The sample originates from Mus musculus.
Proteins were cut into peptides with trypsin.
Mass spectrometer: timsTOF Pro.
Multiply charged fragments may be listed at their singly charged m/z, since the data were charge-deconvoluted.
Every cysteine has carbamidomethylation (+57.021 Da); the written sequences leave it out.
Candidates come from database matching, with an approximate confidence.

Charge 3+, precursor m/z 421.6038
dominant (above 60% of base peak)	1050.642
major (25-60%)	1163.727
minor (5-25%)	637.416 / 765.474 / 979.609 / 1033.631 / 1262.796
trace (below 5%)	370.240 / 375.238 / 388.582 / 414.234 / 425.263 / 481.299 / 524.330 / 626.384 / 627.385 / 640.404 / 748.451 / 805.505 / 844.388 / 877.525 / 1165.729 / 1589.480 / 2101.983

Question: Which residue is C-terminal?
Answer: R, that is, arginine.

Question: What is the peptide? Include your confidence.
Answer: VLAK(hib)QLVHLR (prob. 0.90)

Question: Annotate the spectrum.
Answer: 425.263 y3+, 524.330 y4+, 637.416 y5+, 765.474 y6+, 979.609 y7+, 1050.642 y8+, 1163.727 y9+, 388.582 y9+++, 626.384 b5+, 370.240 b6++, 748.451 y6-NH3+, 481.299 b4-NH3+, 1262.796 precursor+, 414.234 int(AK(hib)Q)